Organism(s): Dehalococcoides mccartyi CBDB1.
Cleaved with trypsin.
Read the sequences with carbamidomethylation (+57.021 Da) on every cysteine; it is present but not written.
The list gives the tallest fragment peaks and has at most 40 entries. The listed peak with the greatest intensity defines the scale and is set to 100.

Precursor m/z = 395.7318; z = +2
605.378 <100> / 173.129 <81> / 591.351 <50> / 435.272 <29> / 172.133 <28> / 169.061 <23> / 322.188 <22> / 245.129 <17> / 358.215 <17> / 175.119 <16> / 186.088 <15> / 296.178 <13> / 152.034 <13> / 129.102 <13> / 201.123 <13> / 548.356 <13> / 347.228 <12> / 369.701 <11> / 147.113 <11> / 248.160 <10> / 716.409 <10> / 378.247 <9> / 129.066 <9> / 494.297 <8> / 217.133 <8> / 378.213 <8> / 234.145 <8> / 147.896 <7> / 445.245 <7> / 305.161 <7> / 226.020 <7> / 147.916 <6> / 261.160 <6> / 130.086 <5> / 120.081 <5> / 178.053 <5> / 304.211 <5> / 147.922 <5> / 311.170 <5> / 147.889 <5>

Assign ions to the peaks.
120.081 F immonium; 169.061 b2-NH3; 175.119 y1; 186.088 b2; 305.161 y2-NH3; 322.188 y2; 435.272 y3; 548.356 y4; 605.378 y5; 716.409 y6-NH3

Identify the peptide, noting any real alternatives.
GQGLLFR
Estimated confidence: very high, 99%

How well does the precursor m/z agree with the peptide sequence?
Error -0.9 ppm vs. calculated m/z 395.7321.

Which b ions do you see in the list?
b2.

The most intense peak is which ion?
The m/z 605.378 peak is y5, meaning the last 5 residues (GLLFR), charge 1+.